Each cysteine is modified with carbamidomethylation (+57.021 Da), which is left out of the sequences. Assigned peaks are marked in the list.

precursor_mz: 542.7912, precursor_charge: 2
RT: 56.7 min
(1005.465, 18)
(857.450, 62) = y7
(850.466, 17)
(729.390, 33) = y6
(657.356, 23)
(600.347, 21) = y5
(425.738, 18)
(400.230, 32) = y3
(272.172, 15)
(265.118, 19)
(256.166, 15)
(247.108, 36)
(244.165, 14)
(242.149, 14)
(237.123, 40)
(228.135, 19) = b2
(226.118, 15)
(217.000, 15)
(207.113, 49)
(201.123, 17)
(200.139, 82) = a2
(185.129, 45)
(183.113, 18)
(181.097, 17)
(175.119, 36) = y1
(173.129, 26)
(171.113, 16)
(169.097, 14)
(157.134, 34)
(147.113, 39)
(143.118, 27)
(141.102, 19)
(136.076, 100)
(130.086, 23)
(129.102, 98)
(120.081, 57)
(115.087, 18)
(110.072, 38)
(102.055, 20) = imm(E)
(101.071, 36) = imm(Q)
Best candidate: NIQESLPQR
Estimated confidence: high, 98%
Not ruled out: -
Calculated mass: 1083.5673 Da
Error: +0.5 ppm
Explained intensity: 27%
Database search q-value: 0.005
Protein: Guanylate cyclase soluble subunit alpha-1 (GUCY1A1, Q02108)
Protein's organism: Homo sapiens
Order not fixed by the main ion series: N1-I2, S5-L6, P7-Q8

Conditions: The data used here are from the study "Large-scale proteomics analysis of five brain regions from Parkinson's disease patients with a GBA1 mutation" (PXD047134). Taxon: Homo sapiens. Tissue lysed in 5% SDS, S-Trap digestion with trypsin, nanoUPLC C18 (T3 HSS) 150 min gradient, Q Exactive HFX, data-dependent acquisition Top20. Conditions of this sample: material: brain tissue; clinical group: idiopathic Parkinson's disease. For digestion, trypsin was used. Precursors were fragmented using HCD.